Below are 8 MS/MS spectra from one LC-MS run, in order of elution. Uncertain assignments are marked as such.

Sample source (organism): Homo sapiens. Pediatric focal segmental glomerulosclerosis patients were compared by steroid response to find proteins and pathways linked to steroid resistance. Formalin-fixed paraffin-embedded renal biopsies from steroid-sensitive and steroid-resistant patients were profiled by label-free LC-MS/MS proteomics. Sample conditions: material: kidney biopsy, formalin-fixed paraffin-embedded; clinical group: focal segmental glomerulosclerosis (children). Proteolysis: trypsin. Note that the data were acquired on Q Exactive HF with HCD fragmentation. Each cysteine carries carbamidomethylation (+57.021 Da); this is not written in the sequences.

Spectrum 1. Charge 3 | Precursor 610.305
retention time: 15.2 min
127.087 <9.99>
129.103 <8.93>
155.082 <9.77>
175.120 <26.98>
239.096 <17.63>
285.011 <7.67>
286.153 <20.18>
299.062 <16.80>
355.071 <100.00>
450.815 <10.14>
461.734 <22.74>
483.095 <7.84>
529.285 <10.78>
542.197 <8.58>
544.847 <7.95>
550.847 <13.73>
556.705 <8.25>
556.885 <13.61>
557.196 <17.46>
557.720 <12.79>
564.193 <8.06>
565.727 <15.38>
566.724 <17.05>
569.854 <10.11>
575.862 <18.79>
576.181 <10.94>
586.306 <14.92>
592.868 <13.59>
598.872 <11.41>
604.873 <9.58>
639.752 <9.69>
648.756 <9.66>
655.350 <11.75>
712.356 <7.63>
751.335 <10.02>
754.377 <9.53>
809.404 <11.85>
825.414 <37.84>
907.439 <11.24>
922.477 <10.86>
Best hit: VGPP[+15.9949]GPSGNAGPP[+15.9949]GP[+15.9949]P[+15.9949]GPAGK
ID confidence: outside chance, 15%
Runners-up: VGPP[+15.9949]GPSGNAGPP[+15.9949]GPP[+15.9949]GP[+15.9949]AGK (outside chance, 15%)
The doubt is over which residue is modified.
Precursor neutral mass: 1827.893 Da
What each peak is (top candidate): a2 at 129.103, y10²⁺ at 461.734, y7 at 655.350, y8 at 712.356, y9 at 825.414, b11 at 907.439, y10 at 922.477

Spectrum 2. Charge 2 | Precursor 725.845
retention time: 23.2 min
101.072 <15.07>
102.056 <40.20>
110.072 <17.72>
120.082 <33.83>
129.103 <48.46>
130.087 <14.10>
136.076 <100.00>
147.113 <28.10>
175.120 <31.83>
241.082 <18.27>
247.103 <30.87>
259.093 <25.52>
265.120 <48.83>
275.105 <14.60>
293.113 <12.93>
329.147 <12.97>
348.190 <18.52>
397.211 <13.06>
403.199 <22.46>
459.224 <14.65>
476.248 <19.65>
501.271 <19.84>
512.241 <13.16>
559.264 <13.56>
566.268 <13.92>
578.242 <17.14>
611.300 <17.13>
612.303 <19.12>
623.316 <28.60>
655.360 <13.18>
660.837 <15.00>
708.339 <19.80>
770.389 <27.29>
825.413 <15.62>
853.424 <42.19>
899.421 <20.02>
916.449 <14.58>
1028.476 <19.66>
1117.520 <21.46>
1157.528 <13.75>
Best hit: IGYPDDIVSNDN[+0.9840]K
ID confidence: outside chance, 30%
Runners-up: IGYPDDIVSN[+0.9840]DNK (outside chance, 10%)
The doubt is over which residue is modified.
Precursor neutral mass: 1449.675 Da
What each peak is (top candidate): y1-H2O at 129.103, y1-NH3 at 130.087, imm. Y at 136.076, y1 at 147.113, y10²⁺ at 559.264, y5 at 578.242, y10 at 1117.520

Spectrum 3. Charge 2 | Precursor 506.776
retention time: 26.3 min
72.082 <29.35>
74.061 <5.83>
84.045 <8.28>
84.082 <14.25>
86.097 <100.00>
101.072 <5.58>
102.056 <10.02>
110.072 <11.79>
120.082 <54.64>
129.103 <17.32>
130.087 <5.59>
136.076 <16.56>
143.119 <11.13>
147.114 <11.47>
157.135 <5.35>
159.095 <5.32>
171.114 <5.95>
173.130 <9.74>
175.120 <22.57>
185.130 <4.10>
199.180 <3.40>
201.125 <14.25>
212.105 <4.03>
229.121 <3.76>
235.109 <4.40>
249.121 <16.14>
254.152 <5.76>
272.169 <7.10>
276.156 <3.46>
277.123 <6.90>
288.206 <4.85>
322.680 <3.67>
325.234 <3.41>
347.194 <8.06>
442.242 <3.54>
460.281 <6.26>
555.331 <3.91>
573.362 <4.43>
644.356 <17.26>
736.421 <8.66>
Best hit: FEYIIAEK
ID confidence: probable, 95%
Mods: none; Elemental formula: C49H73N9O14; Cleavages seen: 6 of 7; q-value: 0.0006; Protein: Enoyl-CoA hydratase, mitochondrial (ECHS1, P30084); Protein positions: 33-40; Precursor neutral mass: 1011.537 Da
What each peak is: imm. E-H2O at 84.045, imm. K-NH3 at 84.082, imm. L/I at 86.097, imm. E at 102.056, imm. F at 120.082, y1-H2O at 129.103, y1-NH3 at 130.087, imm. Y at 136.076, y1 at 147.114, IA-CO internal at 157.135, IA internal at 185.130, a2 at 249.121, y2 at 276.156, b2 at 277.123, y3 at 347.194, y4 at 460.281, y5 at 573.362, y6 at 736.421

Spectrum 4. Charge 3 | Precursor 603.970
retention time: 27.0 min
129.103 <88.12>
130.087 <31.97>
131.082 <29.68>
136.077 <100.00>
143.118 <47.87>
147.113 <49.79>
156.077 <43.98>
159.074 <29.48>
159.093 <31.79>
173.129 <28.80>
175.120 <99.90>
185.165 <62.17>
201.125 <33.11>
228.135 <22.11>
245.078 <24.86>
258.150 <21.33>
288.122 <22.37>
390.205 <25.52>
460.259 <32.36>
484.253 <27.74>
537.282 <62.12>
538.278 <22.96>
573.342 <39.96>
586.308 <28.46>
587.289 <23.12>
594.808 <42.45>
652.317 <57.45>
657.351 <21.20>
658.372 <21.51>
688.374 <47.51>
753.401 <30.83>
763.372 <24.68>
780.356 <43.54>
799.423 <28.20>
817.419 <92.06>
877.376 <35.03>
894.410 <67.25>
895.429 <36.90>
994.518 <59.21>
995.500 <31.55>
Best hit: M[+15.9949]K[+14.0157]GLIDEVNQDFTNR
ID confidence: probable, 85%
Mods: oxidation on M1 and methylation on K2; Elemental formula: C76H124N22O27S; Cleavages seen: 10 of 14; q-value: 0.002; Protein: Fibrinogen alpha chain (FGA, P02671); Protein positions: 70-84; Precursor neutral mass: 1808.888 Da
What each peak is: y1 at 175.120, y3 at 390.205, b4 at 460.259, y4 at 537.282, b5 at 573.342, y5 at 652.317, b6 at 688.374, y6 at 780.356, b7 at 817.419, y7-NH3 at 877.376, y7 at 894.410

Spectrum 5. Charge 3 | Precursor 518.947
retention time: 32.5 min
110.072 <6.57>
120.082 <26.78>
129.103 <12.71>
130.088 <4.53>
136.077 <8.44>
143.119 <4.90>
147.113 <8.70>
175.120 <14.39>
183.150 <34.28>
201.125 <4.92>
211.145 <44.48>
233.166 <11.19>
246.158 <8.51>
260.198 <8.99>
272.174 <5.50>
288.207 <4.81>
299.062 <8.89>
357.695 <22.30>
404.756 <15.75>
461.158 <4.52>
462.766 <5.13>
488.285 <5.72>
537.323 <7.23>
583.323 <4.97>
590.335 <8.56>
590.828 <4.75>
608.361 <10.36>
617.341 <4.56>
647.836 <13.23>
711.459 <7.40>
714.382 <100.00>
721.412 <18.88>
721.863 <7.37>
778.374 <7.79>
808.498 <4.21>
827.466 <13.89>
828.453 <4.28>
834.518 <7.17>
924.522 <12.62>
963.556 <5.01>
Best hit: IFDSEEILAGYK[+14.0157]R
ID confidence: favoured, 70%
Precursor neutral mass: 1553.819 Da
What each peak is: imm. F at 120.082, imm. Y at 136.077, y1 at 175.120, a2 at 233.166, y4 at 537.323, y5 at 608.361, y11²⁺ at 647.836, y7 at 834.518, y8 at 963.556

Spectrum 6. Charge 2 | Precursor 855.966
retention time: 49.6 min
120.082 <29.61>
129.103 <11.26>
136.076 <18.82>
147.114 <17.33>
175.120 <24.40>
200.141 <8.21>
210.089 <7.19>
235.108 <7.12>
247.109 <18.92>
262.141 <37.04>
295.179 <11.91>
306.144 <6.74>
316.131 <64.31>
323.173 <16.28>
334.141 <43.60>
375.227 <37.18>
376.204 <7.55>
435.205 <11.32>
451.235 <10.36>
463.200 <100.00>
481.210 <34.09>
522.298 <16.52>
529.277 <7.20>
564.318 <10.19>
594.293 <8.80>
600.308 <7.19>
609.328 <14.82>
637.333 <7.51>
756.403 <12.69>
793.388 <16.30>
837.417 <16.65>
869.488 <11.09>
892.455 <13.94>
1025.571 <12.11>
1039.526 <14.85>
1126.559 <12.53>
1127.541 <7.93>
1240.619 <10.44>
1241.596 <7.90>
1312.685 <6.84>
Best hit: NITDELGVLGVAGPQ[+0.9840]AR
ID confidence: favoured, 70%
Precursor neutral mass: 1709.917 Da
What each peak is: y1 at 175.120, a2 at 200.141, y5 at 529.277, y6 at 600.308, y8 at 756.403, y9 at 869.488, y11 at 1025.571

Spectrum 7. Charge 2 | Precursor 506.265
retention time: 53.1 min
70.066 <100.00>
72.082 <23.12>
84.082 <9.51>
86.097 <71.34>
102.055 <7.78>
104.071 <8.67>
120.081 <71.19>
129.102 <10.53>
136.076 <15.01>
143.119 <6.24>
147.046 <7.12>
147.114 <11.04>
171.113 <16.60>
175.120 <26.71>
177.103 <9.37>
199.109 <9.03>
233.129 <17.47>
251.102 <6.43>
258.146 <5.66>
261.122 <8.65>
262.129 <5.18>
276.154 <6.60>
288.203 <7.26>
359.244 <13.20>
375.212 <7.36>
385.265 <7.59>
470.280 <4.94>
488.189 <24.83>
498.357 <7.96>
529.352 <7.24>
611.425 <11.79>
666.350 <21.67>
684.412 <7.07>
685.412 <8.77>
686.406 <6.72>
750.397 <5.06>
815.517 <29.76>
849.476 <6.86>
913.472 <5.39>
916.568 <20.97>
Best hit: [+27.9949]-IGFGSFVEK
ID confidence: uncertain, 55%
Precursor neutral mass: 1010.515 Da
What each peak is: imm. V at 72.082, imm. K-NH3 at 84.082, imm. L/I at 86.097, imm. E at 102.055, imm. F at 120.081, y1-H2O at 129.102, y1 at 147.114, a2 at 171.113, b2 at 199.109, y2-H2O at 258.146, y2 at 276.154, y6 at 666.350

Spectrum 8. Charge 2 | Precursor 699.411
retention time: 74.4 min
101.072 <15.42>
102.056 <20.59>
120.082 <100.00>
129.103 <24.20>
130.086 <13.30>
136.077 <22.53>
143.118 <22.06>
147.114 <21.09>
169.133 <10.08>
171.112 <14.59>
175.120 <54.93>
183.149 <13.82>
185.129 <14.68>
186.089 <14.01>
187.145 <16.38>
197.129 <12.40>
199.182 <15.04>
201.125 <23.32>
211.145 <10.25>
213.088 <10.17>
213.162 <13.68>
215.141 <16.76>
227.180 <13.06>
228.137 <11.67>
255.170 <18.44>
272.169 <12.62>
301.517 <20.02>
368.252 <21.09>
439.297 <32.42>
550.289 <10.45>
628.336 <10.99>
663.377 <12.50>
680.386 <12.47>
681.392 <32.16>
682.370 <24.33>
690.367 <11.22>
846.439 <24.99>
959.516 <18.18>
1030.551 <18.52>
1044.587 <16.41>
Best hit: [+27.9949]-LLIALLESNQQK
ID confidence: uncertain, 40%
Precursor neutral mass: 1396.807 Da
What each peak is: imm. Q at 101.072, imm. E at 102.056, y1-H2O at 129.103, y1-NH3 at 130.086, y1 at 147.114, b2 at 255.170, b3 at 368.252, b4 at 439.297, y7 at 846.439, y8 at 959.516, y9 at 1030.551